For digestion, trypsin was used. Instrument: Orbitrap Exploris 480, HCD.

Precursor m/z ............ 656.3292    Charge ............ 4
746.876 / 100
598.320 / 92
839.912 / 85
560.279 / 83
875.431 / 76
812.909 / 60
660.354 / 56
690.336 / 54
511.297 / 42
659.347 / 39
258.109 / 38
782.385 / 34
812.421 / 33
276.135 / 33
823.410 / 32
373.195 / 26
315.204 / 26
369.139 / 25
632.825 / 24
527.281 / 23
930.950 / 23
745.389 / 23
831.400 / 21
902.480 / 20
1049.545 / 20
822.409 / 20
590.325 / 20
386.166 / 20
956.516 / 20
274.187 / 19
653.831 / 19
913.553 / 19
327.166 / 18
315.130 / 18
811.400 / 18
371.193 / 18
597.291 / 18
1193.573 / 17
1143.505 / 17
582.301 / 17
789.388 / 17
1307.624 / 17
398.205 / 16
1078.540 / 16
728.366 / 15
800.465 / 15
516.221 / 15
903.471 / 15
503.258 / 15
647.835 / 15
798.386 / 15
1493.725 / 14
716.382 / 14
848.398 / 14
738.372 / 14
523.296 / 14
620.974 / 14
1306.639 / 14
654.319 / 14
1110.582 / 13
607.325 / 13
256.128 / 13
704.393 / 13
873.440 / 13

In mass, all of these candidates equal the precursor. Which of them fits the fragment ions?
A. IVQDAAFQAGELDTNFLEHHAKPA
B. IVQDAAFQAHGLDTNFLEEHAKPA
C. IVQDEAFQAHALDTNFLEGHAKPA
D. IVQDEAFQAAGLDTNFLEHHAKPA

Answer: A
Matched b and y ions by option: 18 for A, 9 for B, 2 for C and 10 for D.

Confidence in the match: 0.99
Annotated peaks:
315.204,y3
523.296,y5
660.354,y6
789.388,y7
902.480,y8
1049.545,y9
582.301,y10++
632.825,y11++
690.336,y12++
746.876,y13++
811.400,y14++
839.912,y15++
560.279,y15+++
875.431,y16++
527.281,b5
598.320,b6
745.389,b7
873.440,b8
738.372,y13-NH3++
831.400,y15-NH3++
930.950,y17-NH3++
728.366,b7-NH3
258.109,internal-DAA
276.135,internal-FQ
315.130,internal-QDA
371.193,internal-AGEL
386.166,internal-QDAA